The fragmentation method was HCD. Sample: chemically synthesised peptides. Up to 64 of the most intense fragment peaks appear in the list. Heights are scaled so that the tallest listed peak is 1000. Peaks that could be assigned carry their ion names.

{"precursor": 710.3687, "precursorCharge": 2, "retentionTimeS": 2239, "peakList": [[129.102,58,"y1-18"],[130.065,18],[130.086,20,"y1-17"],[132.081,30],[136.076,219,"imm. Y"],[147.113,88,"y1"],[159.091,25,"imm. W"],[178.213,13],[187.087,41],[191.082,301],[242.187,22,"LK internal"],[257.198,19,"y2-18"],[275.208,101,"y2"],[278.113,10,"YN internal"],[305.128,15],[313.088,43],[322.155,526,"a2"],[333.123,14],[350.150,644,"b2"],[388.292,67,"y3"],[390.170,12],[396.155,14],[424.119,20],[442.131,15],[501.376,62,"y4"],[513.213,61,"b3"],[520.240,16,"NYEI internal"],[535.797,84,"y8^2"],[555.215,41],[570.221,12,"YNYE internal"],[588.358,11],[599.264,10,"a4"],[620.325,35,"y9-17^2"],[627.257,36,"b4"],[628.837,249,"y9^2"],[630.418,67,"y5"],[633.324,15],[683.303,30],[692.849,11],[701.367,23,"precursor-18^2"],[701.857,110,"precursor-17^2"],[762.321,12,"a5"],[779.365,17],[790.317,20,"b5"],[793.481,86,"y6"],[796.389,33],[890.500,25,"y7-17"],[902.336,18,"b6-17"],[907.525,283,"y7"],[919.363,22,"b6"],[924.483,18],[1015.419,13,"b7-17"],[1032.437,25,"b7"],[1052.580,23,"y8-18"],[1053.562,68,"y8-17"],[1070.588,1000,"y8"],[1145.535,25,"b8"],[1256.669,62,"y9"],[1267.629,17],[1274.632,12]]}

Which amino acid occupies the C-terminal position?
The residue is lysine (K).

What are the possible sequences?
YWYNYEILKK - confident, 99%

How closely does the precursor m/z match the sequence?
Against the calculated m/z of 710.3690, the error is -0.4 ppm.